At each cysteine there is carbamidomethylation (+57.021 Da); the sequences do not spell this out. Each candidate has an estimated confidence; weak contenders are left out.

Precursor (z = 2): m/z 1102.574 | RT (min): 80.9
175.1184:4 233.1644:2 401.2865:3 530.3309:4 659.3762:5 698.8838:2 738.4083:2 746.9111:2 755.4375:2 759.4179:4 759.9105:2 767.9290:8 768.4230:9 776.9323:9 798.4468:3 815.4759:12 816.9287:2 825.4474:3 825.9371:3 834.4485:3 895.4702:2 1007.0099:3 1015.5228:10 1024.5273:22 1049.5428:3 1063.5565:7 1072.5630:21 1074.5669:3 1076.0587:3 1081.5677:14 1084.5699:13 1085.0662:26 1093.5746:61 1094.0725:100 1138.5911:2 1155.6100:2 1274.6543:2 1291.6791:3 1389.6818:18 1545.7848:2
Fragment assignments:
* 175.1184 = y1
* 401.2865 = y3
* 530.3309 = y4
* 659.3762 = y5
* 815.4759 = y6
* 1155.6100 = y9
* 776.9323 = y12++
* 834.4485 = y13++
* 1049.5428 = b8
* 1274.6543 = b10
* 1389.6818 = b11
* 1545.7848 = b12
* 1015.5228 = b16++
* 798.4468 = y6-NH3
* 1138.5911 = y9-NH3
* 767.9290 = y12-H2O++
* 768.4230 = y12-NH3++
* 825.4474 = y13-H2O++
* 825.9371 = y13-NH3++
* 1007.0099 = b16-NH3++
* 233.1644 = a2
* 1093.5746 = p-H2O++
* 1094.0725 = p-NH3++
Sequences that fit:
1) FIFEDQIRPQDREELLR 0.99
Modifications: none
Monoisotopic mass: 2203.1386 Da
Intensity explained: 68%
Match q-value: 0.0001
Protein match: Band 3 anion transport protein (SLC4A1, P02730)
Organism: Homo sapiens
Measured neutral mass: 2203.133 Da
Stretches of unproven order: F1-E4, Q6-R8, P9-Q10

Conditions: Taxon: Homo sapiens. Digested with trypsin. The instrument was Orbitrap Fusion Lumos.